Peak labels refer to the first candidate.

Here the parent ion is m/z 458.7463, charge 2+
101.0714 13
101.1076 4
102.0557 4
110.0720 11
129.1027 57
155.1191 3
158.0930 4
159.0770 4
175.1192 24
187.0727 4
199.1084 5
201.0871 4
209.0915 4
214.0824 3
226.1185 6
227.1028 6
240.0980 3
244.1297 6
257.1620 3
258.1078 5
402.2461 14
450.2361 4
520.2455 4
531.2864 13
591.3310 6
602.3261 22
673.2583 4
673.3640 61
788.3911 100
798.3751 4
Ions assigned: 175.1192 y1+ +R | 402.2461 y3+ +QV | 531.2864 y4+ +E | 602.3261 y5+ +A | 673.3640 y6+ +A | 788.3911 y7+ +D | 244.1297 b2+ +KD | 158.0930 y1-NH3+ | 257.1620 y2-NH3+ | 226.1185 b2-H2O+ | 227.1028 b2-NH3+ | 101.1076 a1+ | 450.2361 parent-NH3++ | 159.0770 internal DA-CO | 187.0727 internal DA | 201.0871 internal AE | 240.0980 internal EQ-H2O | 258.1078 internal EQ | 101.0714 imm(Q) | 102.0557 imm(E)
ID: KDAAEQVR
Match confidence: firm, 99%
Modified residues: none | Formula: C37H65N13O14 | Error: +0.7 ppm | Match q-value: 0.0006 | Source protein: Ataxin-2 (ATXN2, Q99700) | Protein positions: 903-910 | Measured neutral mass: 915.478 Da | Order not shown by the fragments: Q6-V7

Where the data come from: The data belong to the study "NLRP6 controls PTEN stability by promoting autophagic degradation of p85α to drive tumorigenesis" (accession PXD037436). The sample under study is from Homo sapiens. Experimental condition: treatment: Flag-p85α plasmid transfection; extract: anti-Flag immunoprecipitation, SDS-PAGE in-gel digest. Enzymatic digestion was performed using trypsin. The mass spectrometer used was Q Exactive, with HCD as the fragmentation method.